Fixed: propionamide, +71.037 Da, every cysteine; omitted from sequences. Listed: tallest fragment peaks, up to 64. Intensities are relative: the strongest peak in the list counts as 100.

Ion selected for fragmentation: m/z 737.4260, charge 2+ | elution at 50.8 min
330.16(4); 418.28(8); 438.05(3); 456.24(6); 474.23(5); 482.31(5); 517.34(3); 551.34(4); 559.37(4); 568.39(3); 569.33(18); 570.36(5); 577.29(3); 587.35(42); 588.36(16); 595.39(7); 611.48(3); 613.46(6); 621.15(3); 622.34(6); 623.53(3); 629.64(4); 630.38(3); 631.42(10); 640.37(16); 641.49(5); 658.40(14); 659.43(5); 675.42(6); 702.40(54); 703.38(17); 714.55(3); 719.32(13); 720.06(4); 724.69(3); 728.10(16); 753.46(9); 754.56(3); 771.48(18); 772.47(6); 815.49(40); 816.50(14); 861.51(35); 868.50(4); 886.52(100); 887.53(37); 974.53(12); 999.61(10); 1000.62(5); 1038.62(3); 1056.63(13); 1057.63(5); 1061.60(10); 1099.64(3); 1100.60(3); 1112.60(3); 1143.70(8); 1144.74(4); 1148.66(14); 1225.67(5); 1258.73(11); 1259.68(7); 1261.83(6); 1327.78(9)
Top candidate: VLLSSIEGSAVTAVK, confident
Formula: C65H116N16O22; Theoretical neutral mass: 1472.8450 Da; Precursor error: -5.1 ppm; Bonds covered: 10 of 14; Measured neutral mass: 1472.837 Da
Peak annotations: 886.52 b9, 887.53 b9 isotope, 861.51 y9, 771.48 a8, 588.36 y6, 658.40 y7-NH3, 1148.66 y12, 1056.63 b11, 974.53 y10, 1061.60 y11, 631.42 y13++, 1327.78 b14, 418.28 y4, 595.39 b6-H2O, 1261.83 y13, 613.46 b6, 675.42 y7, 1057.63 b11 isotope, 659.43 y7-NH3 isotope, 482.31 b5-H2O, 868.50 b9-H2O, 517.34 y5, 1038.62 b11-H2O

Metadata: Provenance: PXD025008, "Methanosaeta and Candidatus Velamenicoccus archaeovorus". The sample: run type: fraction series; organism: Methanosaeta and Candidatus Velamenicoccus archaeovorus (enrichment culture); material: cells; medium: methanogenic medium with limonene as carbon source; fraction: gel slice 10. Protease: trypsin. Instrument and fragmentation method: LTQ Orbitrap Velos, CID. Fragment m/z values are accurate only to about 0.5.